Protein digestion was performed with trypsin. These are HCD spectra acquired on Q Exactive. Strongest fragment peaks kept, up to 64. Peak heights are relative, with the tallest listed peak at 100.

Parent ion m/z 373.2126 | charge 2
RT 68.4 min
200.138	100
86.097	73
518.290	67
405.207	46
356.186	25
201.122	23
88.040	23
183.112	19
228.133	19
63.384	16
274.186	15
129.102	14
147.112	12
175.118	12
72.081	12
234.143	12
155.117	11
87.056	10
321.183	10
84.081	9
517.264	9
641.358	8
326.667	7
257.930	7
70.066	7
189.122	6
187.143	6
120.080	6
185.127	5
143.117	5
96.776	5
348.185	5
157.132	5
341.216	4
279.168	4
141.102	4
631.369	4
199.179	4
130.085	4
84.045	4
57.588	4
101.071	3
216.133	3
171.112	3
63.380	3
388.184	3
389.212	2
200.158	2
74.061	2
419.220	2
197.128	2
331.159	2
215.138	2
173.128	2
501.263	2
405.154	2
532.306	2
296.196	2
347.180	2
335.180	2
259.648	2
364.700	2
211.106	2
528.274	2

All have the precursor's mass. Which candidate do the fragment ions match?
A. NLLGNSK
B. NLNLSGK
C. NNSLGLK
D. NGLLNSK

The answer is NLLGNSK, option A. Matching b and y ions: 9 for A, 5 for B, 2 for C and 4 for D.

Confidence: 99%
Peak identities: 84.08 immonium K-NH3 | 86.10 immonium L/I | 87.06 a1 | 129.10 y1-H2O | 130.09 y1-NH3 | 143.12 LG-CO internal | 147.11 y1 | 171.11 LG internal | 200.14 a2 | 211.11 b2-NH3 | 216.13 y2-H2O | 228.13 b2 | 234.14 y2 | 259.65 y5 2+ | 331.16 y3-NH3 | 341.22 b3 | 348.19 y3 | 364.70 prec-NH3 2+ | 388.18 y4-NH3 | 405.21 y4 | 501.26 y5-NH3 | 518.29 y5 | 631.37 y6